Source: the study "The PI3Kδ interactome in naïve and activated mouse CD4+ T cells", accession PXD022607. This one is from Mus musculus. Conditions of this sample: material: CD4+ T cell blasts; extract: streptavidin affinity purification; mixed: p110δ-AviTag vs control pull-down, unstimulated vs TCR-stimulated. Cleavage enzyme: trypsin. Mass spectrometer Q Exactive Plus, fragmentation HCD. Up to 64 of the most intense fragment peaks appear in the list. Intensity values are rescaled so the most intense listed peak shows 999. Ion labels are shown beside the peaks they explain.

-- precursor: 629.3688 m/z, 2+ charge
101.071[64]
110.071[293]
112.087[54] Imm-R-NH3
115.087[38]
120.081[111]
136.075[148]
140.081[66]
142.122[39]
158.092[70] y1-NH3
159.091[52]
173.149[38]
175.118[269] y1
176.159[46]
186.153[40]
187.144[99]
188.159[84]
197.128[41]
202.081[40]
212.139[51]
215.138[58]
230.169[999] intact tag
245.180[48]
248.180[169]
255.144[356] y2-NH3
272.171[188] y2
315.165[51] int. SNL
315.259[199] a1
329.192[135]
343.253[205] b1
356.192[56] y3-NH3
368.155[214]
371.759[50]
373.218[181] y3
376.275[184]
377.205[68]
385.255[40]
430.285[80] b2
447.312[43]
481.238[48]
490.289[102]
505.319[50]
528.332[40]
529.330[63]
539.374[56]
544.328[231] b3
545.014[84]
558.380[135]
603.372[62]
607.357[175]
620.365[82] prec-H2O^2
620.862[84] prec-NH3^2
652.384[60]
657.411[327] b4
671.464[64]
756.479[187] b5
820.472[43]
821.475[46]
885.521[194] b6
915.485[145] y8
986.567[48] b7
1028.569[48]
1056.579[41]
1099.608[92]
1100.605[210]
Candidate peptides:
  [TMT6plex]-LSNLVETPR: very high
Error: -4.8 ppm; Cleavages seen: 8 of 8; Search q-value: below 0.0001; Protein match: Histone lysine demethylase PHF8 (Phf8, Q80TJ7); Precursor neutral mass: 1256.723 Da; Order not shown by the fragments: none